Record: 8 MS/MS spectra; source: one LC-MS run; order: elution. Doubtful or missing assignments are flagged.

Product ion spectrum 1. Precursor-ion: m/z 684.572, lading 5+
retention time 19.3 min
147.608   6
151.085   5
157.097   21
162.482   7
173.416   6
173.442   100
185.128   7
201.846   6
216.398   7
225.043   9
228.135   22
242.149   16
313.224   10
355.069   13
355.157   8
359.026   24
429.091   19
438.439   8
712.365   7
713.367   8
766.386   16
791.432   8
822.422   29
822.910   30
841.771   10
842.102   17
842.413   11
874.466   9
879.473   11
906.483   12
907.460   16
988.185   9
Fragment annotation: 157.097 b(2); 228.135 b(3); 242.149 GAI internal; 712.365 PEQTQK internal; 766.386 y(7); 822.422 y(15)++; 841.771 y(23)+++; 842.102 y(23)+++ isotope; 879.473 y(8)
Peptide: VGAIVQTVKPEQTQKPAPPGKHTM(+15.99)LPHQEGAK
Posterior probability: 0.60
Next best: none

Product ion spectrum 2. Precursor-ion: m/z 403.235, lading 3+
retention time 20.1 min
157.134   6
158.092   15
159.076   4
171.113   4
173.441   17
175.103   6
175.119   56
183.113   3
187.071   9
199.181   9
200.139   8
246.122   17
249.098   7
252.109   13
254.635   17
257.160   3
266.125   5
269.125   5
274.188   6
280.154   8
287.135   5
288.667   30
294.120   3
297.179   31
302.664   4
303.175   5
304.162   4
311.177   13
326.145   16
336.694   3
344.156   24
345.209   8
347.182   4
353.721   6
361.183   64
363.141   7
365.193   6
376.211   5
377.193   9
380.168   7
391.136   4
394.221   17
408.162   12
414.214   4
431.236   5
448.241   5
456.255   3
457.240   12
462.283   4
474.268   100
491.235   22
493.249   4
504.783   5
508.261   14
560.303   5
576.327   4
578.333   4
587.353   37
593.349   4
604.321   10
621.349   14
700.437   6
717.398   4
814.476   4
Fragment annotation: 158.092 y(1)-NH3; 159.076 GE-CO internal; 171.113 IG internal; 175.119 y(1); 187.071 GE internal; 246.122 b(4)-NH3++; 252.109 HN internal; 254.635 b(4)++; 257.160 b(2); 266.125 QH internal; 287.135 y(2)-NH3; 302.664 b(5)-NH3++; 304.162 y(2); 311.177 b(5)++; 344.156 y(3)-NH3; 361.183 y(3); 365.193 HNL internal; 376.211 b(3)-H2O; 377.193 b(3)-NH3; 380.168 QHN internal; 394.221 b(3); 456.255 y(4)-H2O; 457.240 y(4)-NH3; 474.268 y(4); 491.235 b(4)-NH3; 493.249 QHNL internal; 508.261 b(4); 587.353 y(5); 593.349 a(5); 604.321 b(5)-NH3; 621.349 b(5); 700.437 y(6); 717.398 b(6)-NH3; 814.476 y(7)
Peptide: KQHNLLIGER
Posterior probability: 0.99
Next best: none

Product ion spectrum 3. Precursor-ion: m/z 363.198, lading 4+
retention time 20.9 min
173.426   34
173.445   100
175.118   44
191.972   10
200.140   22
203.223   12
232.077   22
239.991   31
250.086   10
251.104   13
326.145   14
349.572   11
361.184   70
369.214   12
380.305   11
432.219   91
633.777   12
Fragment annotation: 175.118 y(1); 200.140 b(2); 361.184 y(3); 432.219 y(4)
Peptide: AKDGKYELIAGER
Posterior probability: 0.90
Next best: none

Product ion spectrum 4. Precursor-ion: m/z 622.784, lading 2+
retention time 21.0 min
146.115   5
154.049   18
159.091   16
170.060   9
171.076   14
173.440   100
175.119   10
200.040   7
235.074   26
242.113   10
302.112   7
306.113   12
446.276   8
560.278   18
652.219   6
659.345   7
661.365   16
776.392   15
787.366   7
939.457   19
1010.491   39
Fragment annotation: 171.076 b(2)-CH4SO; 175.119 y(1); 235.074 b(2); 242.113 b(3)-CH4SO; 306.113 b(3); 446.276 y(4); 661.365 y(6); 776.392 y(7); 939.457 y(8); 1010.491 y(9)
Peptide: SM(+15.99)AYDNTTLGR
Posterior probability: 0.99
Next best: none

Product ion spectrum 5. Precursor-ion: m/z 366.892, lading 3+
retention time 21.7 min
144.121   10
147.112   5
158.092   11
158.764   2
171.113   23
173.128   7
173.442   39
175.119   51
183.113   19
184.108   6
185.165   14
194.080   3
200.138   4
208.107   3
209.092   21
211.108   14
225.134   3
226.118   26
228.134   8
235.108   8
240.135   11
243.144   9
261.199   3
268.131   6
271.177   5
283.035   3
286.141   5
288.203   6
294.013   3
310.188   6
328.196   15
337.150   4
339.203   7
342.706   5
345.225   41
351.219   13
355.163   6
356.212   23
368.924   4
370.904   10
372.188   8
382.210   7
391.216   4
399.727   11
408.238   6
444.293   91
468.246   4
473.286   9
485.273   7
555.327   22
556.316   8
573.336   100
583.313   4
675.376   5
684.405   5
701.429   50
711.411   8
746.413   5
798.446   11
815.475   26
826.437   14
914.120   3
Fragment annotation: 158.092 y(1)-NH3; 171.113 b(2); 175.119 y(1); 200.138 LN-CO internal; 228.134 LN internal; 243.144 NK internal; 268.131 EVG-H2O internal; 271.177 y(2)-NH3; 286.141 EVG internal; 288.203 y(2); 310.188 y(8)+++; 342.706 y(6)-NH3++; 345.225 y(3); 351.219 y(6)++; 372.188 NKE internal; 399.727 y(7)-NH3++; 408.238 y(7)++; 444.293 y(4); 485.273 LNKE internal; 555.327 y(5)-H2O; 573.336 y(5); 684.405 y(6)-NH3; 701.429 y(6); 798.446 y(7)-NH3; 815.475 y(7)
Peptide: AVLNKEVGLR
Posterior probability: 0.99
Next best: none

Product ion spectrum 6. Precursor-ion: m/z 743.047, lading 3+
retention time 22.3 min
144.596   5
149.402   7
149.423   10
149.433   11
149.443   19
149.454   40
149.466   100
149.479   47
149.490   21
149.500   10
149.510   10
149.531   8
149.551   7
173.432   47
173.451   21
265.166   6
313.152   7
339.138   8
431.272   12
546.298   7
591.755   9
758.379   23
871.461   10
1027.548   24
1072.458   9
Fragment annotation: 339.138 b(3); 431.272 y(3); 546.298 y(4); 758.379 y(6); 871.461 y(7); 1027.548 y(9)
Peptide: SNHASNYANLKGVLPDDKQR
Posterior probability: 0.90
Next best: none

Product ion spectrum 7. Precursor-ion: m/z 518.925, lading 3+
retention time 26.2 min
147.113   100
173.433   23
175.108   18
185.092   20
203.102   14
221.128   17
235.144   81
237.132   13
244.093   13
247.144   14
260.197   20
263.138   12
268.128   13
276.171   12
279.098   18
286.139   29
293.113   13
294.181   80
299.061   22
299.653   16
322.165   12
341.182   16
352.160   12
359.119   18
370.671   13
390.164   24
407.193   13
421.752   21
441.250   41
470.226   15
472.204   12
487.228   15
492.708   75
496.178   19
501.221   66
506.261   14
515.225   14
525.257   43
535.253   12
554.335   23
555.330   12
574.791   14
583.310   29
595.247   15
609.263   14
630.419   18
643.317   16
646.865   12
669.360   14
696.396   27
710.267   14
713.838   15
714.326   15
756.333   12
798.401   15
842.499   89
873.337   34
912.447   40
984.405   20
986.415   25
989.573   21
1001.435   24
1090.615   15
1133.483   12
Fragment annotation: 147.113 y(1); 221.128 y(3)++; 244.093 NE internal; 276.171 y(2)-H2O; 279.098 YD internal; 294.181 y(2); 322.165 b(5)++; 352.160 DVH internal; 359.119 NED internal; 370.671 b(6)-NH3++; 390.164 b(3)-NH3; 407.193 b(3); 441.250 y(3); 472.204 NEDI internal; 492.708 b(8)-NH3++; 496.178 HNED internal; 501.221 b(8)++; 506.261 b(4); 515.225 YDVH internal; 525.257 y(8)++; 554.335 y(4); 574.791 y(9)++; 643.317 b(5); 669.360 y(5); 713.838 y(11)++; 798.401 y(6); 912.447 y(7); 984.405 b(8)-NH3; 1001.435 b(8)
Peptide: KYDVHNEDIFFK
Posterior probability: 0.99
Next best: none

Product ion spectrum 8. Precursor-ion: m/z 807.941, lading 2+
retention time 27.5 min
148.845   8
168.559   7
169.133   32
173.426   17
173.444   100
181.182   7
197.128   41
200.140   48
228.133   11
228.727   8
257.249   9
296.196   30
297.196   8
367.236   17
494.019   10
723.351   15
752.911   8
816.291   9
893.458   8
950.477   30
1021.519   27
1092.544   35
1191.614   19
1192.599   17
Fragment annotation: 200.140 a(2); 228.133 b(2); 296.196 PVV internal; 297.196 a(3); 723.351 y(7); 893.458 y(9); 950.477 y(10); 1021.519 y(11); 1092.544 y(12); 1191.614 y(13)
Peptide: NIPVVAAGGITSSSDVK
Posterior probability: 0.90
Next best: none

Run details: The biological source of the sample is Clostridioides difficile 630. Bait RNAs coupled to adaptor-biotin streptavidin Dynabeads M-270; lysate applied, washed, eluted with LDS sample buffer; LC-MS/MS on Orbitrap Fusion. Sample details: strain: 630; material: cell lysate; extract: RNA-bait pull-down eluate (streptavidin beads). enzyme=trypsin. Measured on Orbitrap Fusion (HCD).